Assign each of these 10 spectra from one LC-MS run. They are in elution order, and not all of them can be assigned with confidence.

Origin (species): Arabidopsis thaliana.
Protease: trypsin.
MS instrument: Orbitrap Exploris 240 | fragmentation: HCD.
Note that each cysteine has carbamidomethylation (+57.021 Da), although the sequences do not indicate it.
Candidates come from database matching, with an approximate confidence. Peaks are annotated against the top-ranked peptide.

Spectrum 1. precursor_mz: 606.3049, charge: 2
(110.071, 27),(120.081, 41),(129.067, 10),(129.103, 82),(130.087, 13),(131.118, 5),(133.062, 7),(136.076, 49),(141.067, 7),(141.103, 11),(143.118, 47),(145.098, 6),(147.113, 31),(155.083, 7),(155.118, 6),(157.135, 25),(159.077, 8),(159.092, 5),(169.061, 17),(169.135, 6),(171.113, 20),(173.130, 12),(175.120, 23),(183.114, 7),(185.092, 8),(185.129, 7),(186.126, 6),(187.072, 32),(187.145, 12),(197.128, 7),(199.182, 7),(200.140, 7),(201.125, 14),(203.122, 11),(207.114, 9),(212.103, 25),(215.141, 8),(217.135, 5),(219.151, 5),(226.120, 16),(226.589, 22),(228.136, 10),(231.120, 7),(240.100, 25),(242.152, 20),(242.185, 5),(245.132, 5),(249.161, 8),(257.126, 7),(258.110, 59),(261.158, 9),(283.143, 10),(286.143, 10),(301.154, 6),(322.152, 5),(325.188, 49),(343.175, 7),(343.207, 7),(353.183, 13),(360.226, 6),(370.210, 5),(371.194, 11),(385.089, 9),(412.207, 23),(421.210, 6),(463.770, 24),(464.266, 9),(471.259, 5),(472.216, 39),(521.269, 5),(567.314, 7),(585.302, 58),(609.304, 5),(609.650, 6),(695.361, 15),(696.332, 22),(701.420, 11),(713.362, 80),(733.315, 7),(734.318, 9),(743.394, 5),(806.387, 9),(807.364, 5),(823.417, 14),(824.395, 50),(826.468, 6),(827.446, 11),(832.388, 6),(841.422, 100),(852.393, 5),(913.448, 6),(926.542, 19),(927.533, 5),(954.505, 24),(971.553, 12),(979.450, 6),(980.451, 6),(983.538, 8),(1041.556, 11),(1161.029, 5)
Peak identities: {"a2": 159.077, "b2-H2O": 169.061, "y1": 175.120, "b2": 187.072, "b3-H2O": 240.100, "internal-GAI": 242.152, "b3": 258.110, "y3": 343.175, "b4-H2O": 353.183, "internal-IQQ": 370.210, "b4": 371.194, "y7-H2O++": 412.207, "y7++": 421.210, "y4": 472.216, "y5": 585.302, "b6-H2O": 609.304, "y6-NH3": 696.332, "y6": 713.362, "y7-H2O": 823.417, "y7-NH3": 824.395, "y7": 841.422, "y8": 954.505}
Possible sequences:
#1 EGAIQQLEN[-17.0265]AR [medium, 70%]

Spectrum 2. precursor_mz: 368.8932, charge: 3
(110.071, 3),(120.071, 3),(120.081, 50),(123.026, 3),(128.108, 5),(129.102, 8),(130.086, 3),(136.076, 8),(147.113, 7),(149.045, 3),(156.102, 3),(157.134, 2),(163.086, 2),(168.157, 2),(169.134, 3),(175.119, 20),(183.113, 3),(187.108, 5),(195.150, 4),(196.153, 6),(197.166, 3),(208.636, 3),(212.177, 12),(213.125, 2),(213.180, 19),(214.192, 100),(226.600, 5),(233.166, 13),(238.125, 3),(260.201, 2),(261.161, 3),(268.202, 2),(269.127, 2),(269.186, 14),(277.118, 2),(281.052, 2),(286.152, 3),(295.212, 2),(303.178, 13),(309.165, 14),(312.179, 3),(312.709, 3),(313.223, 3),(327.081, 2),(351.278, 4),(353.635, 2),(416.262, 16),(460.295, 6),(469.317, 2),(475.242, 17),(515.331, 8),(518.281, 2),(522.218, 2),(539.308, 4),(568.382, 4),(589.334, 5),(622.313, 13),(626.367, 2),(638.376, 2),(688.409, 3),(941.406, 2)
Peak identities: {"immonium F": 120.081, "y1": 175.119, "b2-NH3": 183.113, "y3++": 208.636, "y2-NH3": 286.152, "b3-H2O": 295.212, "y2": 303.178, "b3": 313.223, "y3": 416.262, "b4": 460.295, "y4": 515.331, "b5": 589.334, "y5-H2O": 626.367, "b6": 688.409}
Possible sequences:
#1 KALFEVLQR as its M+1 isotope [high, 99%]
Matched intensity: 29%

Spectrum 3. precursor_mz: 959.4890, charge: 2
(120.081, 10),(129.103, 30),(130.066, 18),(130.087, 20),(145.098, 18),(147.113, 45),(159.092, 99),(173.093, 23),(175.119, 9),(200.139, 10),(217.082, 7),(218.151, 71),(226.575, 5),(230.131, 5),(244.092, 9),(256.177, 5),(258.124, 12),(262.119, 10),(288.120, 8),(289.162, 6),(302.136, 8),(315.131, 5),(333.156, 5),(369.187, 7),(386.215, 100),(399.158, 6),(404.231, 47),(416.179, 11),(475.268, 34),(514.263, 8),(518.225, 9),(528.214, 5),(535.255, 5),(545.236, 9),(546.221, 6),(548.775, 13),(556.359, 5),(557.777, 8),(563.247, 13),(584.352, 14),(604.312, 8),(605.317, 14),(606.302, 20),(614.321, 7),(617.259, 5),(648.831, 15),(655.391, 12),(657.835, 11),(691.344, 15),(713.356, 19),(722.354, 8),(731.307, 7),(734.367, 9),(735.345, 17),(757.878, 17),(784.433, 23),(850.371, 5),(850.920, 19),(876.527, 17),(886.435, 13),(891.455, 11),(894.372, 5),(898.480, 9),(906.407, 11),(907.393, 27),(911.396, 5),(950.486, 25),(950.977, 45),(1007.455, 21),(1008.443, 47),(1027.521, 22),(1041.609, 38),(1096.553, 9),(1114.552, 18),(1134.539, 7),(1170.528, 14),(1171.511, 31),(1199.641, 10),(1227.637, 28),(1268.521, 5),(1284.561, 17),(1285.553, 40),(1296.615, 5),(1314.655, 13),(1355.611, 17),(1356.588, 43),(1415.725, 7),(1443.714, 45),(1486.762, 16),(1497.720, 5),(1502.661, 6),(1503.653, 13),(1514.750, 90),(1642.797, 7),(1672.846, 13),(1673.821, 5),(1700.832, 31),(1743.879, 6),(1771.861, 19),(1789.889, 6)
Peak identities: {"y1-H2O": 129.103, "y1-NH3": 130.087, "y1": 147.113, "immonium W": 159.092, "y2-H2O": 200.139, "internal-Q[+0.9840]S": 217.082, "y2": 218.151, "internal-AW-CO": 230.131, "internal-EN": 244.092, "b2": 256.177, "internal-AW": 258.124, "internal-SEA": 288.120, "internal-AEN": 315.131, "y3": 404.231, "y4": 475.268, "b10++": 514.263, "b11-H2O++": 548.775, "a6": 556.359, "b11++": 557.777, "b6": 584.352, "y5": 604.312, "b12-H2O++": 605.317, "b12++": 614.321, "b13-H2O++": 648.831, "b7": 655.391, "b13++": 657.835, "y6": 691.344, "b14-H2O++": 713.356, "b14++": 722.354, "b15++": 757.878, "b8": 784.433, "b16++": 850.920, "b17++": 886.435, "y8": 891.455, "b9": 898.480, "p-H2O++": 950.486, "p-NH3++": 950.977, "b10": 1027.521, "b11-H2O": 1096.553, "b11": 1114.552, "y10": 1134.539, "a12": 1199.641, "b12": 1227.637, "b13": 1314.655, "a14": 1415.725, "b14": 1443.714, "a15": 1486.762, "b15-NH3": 1497.720, "b15": 1514.750, "b16": 1700.832, "a17": 1743.879, "b17": 1771.861}
Possible sequences:
#1 RVSAGLAENQ[+0.9840]SLSEAWAK [high, 98%]
Matched intensity: 59%
Organism: Arabidopsis thaliana

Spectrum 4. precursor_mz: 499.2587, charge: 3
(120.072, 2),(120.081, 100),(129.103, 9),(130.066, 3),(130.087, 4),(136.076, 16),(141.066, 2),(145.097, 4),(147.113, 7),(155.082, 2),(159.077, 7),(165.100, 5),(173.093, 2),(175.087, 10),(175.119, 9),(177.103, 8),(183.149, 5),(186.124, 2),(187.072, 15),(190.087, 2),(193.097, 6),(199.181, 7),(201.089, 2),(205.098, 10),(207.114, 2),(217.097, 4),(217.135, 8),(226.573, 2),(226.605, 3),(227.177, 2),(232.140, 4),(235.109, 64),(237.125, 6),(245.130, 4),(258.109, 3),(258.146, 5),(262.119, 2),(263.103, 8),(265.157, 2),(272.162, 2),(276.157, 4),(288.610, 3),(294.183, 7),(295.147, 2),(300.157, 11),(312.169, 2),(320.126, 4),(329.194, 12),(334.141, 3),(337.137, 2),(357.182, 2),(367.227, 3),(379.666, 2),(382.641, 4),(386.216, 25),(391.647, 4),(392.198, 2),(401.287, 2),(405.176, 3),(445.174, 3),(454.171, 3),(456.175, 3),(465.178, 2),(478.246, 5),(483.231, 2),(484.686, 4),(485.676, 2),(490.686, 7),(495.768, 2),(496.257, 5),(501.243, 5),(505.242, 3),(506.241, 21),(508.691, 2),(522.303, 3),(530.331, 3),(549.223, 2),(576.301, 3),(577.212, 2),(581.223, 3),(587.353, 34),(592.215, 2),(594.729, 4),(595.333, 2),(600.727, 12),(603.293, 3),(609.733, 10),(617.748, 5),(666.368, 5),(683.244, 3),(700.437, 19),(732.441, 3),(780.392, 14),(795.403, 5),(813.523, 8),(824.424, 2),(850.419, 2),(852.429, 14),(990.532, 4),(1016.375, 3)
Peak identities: {"immonium F": 120.081, "y1-H2O": 129.103, "y1-NH3": 130.087, "y1": 147.113, "a2": 217.135, "b2": 245.130, "y2-H2O": 258.146, "internal-GFG": 262.119, "y2": 276.157, "b3": 392.198, "a4": 478.246, "y9++": 495.768, "b4": 506.241, "y5": 576.301, "b5": 603.293, "y7": 780.392, "y9": 990.532}
Possible sequences:
#1 PFFNPLGFGKDEK [fairly high, 90%]
Matched intensity: 28%
Organism: Arabidopsis thaliana

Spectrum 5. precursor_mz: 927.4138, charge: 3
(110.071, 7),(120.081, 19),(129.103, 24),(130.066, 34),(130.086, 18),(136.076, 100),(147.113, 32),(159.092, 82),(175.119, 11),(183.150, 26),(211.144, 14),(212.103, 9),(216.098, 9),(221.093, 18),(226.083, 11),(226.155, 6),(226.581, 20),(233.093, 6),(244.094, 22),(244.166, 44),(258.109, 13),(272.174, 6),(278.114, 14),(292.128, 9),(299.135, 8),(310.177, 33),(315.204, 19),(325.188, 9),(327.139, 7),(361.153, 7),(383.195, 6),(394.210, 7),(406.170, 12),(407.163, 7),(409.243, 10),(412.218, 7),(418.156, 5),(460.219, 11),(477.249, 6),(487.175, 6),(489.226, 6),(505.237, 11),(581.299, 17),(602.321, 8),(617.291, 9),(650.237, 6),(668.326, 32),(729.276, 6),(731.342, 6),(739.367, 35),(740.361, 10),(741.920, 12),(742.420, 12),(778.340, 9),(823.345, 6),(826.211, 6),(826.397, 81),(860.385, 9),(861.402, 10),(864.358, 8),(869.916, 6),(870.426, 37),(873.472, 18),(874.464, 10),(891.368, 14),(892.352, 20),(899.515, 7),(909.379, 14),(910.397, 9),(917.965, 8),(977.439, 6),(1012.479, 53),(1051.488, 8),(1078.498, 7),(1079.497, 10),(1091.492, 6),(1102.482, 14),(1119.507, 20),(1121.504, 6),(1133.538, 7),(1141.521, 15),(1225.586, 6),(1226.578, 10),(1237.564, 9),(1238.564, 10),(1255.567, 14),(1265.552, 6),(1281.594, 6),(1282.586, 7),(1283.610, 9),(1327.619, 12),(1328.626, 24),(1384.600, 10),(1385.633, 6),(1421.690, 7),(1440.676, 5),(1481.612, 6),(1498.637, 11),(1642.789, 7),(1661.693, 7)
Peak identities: {"y1-H2O": 129.103, "y1-NH3": 130.086, "immonium Y": 136.076, "y1": 147.113, "immonium W": 159.092, "internal-PI-CO": 183.150, "internal-PI": 211.144, "internal-ASG": 216.098, "b2": 221.093, "internal-NE-H2O": 226.083, "internal-NE": 244.094, "internal-YN": 278.114, "b3": 292.128, "y2": 310.177, "b4": 406.170, "y3": 409.243, "a5": 477.249, "b5": 505.237, "y5": 581.299, "internal-PIYNE": 617.291, "y6": 668.326, "internal-PIYNEN": 731.342, "y7": 739.367, "y8": 826.397, "b9-H2O": 891.368, "b9-NH3": 892.352, "b9": 909.379, "y9": 1012.479, "b11-NH3": 1102.482, "b11": 1119.507, "y10": 1141.521, "y11-H2O": 1237.564, "y11-H2O iso1": 1238.564, "y11": 1255.567, "b12-NH3": 1265.552, "b12": 1282.586, "y12": 1384.600, "y13-NH3": 1481.612, "y13": 1498.637, "y14": 1661.693}
Possible sequences:
#1 YGANVD[-18.0106]GYSPIYNENEWSASGDVYK [medium, 65%]
#2 YGANVDGYS[-18.0106]PIYNENEWSASGDVYK [very low, 20%]
The site of the modification is ambiguous.
Organism: Arabidopsis thaliana

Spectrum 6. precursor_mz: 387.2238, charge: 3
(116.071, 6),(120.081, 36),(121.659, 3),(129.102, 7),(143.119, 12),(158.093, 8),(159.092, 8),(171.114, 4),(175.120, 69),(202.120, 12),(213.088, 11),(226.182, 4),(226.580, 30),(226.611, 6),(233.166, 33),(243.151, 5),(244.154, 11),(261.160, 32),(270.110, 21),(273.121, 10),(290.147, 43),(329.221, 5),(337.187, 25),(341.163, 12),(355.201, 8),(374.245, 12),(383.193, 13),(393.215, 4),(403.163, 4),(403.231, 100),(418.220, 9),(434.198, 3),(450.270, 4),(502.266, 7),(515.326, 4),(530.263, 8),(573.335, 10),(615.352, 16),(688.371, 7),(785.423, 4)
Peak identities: {"immonium F": 120.081, "internal-GL-CO": 143.119, "y1-NH3": 158.093, "internal-GL": 171.114, "y1": 175.120, "y3++": 202.120, "internal-PD": 213.088, "a2": 233.166, "b2-H2O": 243.151, "b2": 261.160, "internal-PDG": 270.110, "y2-NH3": 273.121, "y2": 290.147, "b3": 374.245, "internal-LPDG": 383.193, "y7++": 393.215, "y3": 403.231, "y5": 573.335, "y6": 688.371, "y7": 785.423}
Possible sequences:
#1 IFLPDGLLDR as its M+1 isotope [high, 99%]
Matched intensity: 71%

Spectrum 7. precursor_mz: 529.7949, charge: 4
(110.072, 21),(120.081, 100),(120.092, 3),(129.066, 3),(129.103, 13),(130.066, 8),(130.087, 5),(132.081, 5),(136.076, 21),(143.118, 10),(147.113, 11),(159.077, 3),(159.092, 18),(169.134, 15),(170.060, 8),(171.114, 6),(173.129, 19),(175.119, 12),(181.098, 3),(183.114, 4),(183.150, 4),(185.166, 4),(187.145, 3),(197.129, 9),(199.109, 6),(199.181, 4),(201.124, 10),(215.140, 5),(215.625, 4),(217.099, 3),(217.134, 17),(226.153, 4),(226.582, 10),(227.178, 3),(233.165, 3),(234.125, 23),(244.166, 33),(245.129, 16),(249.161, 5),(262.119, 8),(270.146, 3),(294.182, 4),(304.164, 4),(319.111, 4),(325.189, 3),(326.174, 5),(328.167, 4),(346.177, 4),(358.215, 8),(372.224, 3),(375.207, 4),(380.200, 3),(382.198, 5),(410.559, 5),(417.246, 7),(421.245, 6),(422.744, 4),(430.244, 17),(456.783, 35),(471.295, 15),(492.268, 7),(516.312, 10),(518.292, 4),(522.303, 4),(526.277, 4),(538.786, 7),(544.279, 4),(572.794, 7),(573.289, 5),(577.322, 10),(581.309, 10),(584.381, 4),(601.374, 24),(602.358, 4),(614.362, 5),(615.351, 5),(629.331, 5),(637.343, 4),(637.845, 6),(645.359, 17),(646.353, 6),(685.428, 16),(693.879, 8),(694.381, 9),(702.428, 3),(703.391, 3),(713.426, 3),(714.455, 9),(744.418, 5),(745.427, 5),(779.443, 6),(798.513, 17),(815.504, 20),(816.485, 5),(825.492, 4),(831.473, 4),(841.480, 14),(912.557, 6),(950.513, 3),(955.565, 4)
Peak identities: {"immonium H": 110.072, "immonium F": 120.081, "immonium W": 159.092, "y1": 175.119, "y2": 304.164, "internal-PVE": 326.174, "y3": 417.246, "y7++": 421.245, "y4": 516.312, "b9-NH3++": 544.279, "b10-NH3++": 572.794, "b10++": 581.309, "b11-NH3++": 629.331, "b11++": 637.845, "y5": 645.359, "y6": 744.418, "y6 iso1": 745.427, "y7": 841.480}
Possible sequences:
#1 WGLFHLVNHGIPVEVLER as its M+1 isotope [fairly high, 90%]
Matched intensity: 28%

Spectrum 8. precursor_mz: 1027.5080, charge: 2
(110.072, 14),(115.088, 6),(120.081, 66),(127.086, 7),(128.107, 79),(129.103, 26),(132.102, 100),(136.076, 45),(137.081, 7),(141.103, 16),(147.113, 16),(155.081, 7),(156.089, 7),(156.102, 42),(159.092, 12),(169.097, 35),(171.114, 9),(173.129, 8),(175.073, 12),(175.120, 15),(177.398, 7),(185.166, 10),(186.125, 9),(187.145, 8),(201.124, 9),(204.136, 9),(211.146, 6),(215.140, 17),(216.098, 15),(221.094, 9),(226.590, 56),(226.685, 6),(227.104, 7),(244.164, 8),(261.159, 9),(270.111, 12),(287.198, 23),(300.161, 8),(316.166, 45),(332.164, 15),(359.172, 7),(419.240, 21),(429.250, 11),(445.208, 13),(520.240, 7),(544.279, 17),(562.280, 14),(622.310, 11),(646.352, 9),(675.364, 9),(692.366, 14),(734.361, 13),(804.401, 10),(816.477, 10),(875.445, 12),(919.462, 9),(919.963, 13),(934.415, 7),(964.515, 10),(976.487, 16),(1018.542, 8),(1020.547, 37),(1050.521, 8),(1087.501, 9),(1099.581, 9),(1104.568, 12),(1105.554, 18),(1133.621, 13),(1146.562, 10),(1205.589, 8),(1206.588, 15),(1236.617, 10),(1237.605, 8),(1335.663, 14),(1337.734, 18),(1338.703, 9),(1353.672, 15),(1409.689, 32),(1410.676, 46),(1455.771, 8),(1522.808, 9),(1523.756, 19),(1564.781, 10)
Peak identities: {"immonium F": 120.081, "immonium W": 159.092, "y1": 175.120, "b2": 216.098, "y3-NH3": 359.172, "y4": 562.280, "y5": 675.364, "y6": 804.401, "y7": 875.445, "y16++": 919.963, "y8": 976.487, "y9-H2O": 1087.501, "y9": 1105.554, "y10": 1206.588, "y11-H2O": 1335.663, "y11": 1353.672, "y12": 1410.676, "y13": 1523.756}
Possible sequences:
#1 SQPAFLGFTQ[+0.9840]TAEIWNSR [fairly high, 90%]
Matched intensity: 23%

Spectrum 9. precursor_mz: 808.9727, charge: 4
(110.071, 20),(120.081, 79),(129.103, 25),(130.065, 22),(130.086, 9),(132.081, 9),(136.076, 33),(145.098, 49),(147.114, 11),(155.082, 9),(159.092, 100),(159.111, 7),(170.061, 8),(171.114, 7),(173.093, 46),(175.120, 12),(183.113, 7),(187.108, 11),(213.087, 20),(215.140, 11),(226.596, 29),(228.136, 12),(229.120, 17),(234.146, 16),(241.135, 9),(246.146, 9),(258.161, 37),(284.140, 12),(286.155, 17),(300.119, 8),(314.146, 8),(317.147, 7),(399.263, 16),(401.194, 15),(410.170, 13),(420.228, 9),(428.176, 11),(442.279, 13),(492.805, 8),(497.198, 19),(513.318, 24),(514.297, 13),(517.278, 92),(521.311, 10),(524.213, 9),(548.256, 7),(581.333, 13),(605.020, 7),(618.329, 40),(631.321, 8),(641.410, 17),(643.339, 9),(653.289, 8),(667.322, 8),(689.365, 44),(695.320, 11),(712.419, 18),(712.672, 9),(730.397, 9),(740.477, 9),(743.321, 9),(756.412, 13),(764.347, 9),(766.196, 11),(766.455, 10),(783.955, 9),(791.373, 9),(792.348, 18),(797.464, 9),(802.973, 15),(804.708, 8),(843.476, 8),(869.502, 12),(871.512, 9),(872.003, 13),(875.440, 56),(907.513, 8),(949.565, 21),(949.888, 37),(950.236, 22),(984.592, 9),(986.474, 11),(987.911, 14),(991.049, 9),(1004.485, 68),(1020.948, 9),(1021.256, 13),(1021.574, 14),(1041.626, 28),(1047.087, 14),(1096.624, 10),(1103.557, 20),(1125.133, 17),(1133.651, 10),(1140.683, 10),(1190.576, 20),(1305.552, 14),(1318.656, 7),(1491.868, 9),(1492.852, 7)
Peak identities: {"immonium H": 110.071, "immonium F": 120.081, "a2": 145.098, "b2-H2O": 155.082, "b2": 173.093, "y1": 175.120, "y4": 442.279, "y9++": 492.805, "y5": 513.318, "y10++": 521.311, "y16+++": 581.333, "y17+++": 605.020, "y6": 641.410, "y7": 740.477, "y15++": 802.973, "p-NH3++++": 804.708, "b17++": 843.476, "y16++": 871.512, "b26+++": 907.513, "y27+++": 949.565, "y9": 984.592, "y28+++": 987.911, "y29+++": 1020.948, "y10": 1041.626, "b20++": 1047.087, "b21++": 1096.624, "b22++": 1125.133, "b11-H2O": 1133.651, "y11": 1140.683, "b15": 1491.868}
Possible sequences:
#1 TAVN[+0.9840]PLLRGVEVGLAHGFFLVGPFVKAGPLR [medium, 70%]

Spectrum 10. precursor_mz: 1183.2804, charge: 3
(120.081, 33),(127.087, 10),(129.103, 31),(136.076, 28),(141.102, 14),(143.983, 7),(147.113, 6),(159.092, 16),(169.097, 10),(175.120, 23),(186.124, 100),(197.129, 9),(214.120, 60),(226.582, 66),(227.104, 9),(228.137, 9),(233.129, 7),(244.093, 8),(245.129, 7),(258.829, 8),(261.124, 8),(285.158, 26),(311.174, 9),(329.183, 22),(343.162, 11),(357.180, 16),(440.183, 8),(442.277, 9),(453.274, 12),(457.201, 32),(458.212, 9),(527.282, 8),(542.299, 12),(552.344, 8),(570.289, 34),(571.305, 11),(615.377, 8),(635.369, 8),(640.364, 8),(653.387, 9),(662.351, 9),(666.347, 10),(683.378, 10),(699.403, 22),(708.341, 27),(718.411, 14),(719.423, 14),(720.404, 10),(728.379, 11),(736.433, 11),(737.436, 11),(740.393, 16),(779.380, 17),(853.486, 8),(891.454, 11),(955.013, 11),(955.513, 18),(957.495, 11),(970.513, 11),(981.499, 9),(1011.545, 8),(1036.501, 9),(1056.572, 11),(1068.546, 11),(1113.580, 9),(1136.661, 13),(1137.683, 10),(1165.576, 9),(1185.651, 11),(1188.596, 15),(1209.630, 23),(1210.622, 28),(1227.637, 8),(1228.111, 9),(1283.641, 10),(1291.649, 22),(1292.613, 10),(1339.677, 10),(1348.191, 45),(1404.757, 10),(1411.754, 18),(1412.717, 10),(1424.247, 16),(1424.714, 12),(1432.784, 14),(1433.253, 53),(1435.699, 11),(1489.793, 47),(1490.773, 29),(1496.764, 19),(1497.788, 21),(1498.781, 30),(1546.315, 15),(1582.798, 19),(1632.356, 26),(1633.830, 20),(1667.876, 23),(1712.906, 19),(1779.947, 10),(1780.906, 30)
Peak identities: {"immonium F": 120.081, "immonium Y": 136.076, "y1": 175.120, "a2": 186.124, "b2": 214.120, "internal-VAG": 228.137, "internal-PY-CO": 233.129, "internal-AGD": 244.093, "internal-PF": 245.129, "internal-PY": 261.124, "b3": 285.158, "y5++": 311.174, "internal-VAGD": 343.162, "internal-AGDI": 357.180, "b5-NH3": 440.183, "b5": 457.201, "a6": 542.299, "b6": 570.289, "b7-NH3": 666.347, "b7": 683.378, "y6": 720.404, "b8": 740.393, "b9": 853.486, "y16++": 955.013, "y16++ iso1": 955.513, "y17++": 1011.545, "y9": 1113.580, "b23-NH3++": 1209.630, "y10": 1210.622, "y21++": 1227.637, "y22++": 1291.649, "y23-NH3++": 1339.677, "y23++": 1348.191, "y24++": 1404.757, "y25-H2O++": 1424.247, "y25-NH3++": 1424.714, "y25++": 1433.253, "y26++": 1489.793, "y27++": 1546.315, "y13": 1582.798, "y29++": 1632.356, "y30++": 1667.876, "y15": 1780.906}
Possible sequences:
#1 NVAGDIIGIIQESSEIKPTPFQPYTEVFGIQ[+0.9840]R [low, 55%]
#2 NVAGDIIGIIQESSEIKPTPFQ[+0.9840]PYTEVFGIQR [very low, 35%]
The site of the modification is ambiguous.